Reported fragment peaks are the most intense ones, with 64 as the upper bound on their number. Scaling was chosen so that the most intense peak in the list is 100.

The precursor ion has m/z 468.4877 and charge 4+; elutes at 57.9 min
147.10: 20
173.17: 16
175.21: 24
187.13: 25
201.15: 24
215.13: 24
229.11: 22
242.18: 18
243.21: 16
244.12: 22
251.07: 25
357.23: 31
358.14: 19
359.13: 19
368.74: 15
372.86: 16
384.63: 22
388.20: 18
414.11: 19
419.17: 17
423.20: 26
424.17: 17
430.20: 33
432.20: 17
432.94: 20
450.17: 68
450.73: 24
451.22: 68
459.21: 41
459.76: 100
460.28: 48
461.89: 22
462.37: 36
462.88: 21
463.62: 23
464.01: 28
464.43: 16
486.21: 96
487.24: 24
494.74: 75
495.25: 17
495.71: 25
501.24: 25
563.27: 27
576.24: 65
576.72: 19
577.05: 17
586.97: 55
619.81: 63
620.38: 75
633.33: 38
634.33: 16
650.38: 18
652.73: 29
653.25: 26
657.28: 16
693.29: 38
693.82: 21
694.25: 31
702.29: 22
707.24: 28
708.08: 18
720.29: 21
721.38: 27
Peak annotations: y1 = 175.21, y4 = 501.24, y7 2+ = 430.20, y8 2+ = 494.74, y9 2+ = 576.24, y10 2+ = 619.81, y11 2+ = 693.29, b2 = 244.12, b3 = 357.23, b4 = 486.21, b5 = 633.33, b6 = 720.29, b4 isotope = 487.24, b5 isotope = 634.33
Candidate peptides:
#1 RSLEFSYEDDKPTKR (0.99)
Elemental formula: C81H127N23O28; Mass error: -0.2 ppm; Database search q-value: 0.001; Taxon: Mus musculus; Residues whose order the peaks leave open: R1-S2, D9-K11, P12-K14

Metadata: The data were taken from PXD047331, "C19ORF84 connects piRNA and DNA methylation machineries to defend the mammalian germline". The sample was sourced from Mus musculus. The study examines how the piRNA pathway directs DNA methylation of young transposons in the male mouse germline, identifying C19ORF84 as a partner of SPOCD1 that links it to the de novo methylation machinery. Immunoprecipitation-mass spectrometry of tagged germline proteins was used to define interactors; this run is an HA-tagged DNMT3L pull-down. The protease here was trypsin. How were the spectra acquired? On Orbitrap Fusion Lumos, using HCD. MS2 resolution: low (0.5 m/z tolerance).